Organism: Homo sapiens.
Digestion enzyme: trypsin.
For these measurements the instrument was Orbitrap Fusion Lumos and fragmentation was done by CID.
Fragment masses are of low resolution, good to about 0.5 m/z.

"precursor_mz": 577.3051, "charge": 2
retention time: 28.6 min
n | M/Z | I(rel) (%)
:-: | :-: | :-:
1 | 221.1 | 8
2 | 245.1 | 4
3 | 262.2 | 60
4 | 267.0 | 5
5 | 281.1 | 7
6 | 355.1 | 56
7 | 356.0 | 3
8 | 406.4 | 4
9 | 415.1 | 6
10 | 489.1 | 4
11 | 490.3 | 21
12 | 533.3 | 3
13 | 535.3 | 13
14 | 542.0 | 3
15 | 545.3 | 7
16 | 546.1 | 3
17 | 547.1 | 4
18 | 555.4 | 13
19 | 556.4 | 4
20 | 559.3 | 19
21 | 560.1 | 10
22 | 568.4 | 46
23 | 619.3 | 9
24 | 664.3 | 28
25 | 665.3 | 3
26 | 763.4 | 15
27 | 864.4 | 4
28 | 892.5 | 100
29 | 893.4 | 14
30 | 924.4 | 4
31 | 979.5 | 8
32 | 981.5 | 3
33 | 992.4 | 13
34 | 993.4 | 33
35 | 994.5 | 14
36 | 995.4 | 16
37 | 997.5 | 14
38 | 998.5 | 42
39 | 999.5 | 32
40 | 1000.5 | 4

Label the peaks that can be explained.
262.2 = y2+ +SR; 490.3 = y4+ +VE; 619.3 = y5+ +E; 406.4 = b1+ +[+304.2071]-T; 535.3 = b2+ +E; 664.3 = b3+ +E; 763.4 = b4+ +V; 892.5 = b5+ +E; 979.5 = b6+ +S; 245.1 = y2-NH3+; 864.4 = a5+; 568.4 = precursor-H2O++; 665.3 = b3+ iso1; 893.4 = b5+ iso1

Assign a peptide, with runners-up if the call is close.
[+304.2071]-TEEVESR [99%]

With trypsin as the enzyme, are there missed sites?
No missed sites.

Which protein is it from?
G patch domain-containing protein 4 (GPATCH4, Q5T3I0), residues 321 to 327.

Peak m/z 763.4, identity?
m/z 763.4 = b4+; the first 4 residues (TEEV), charge 1+.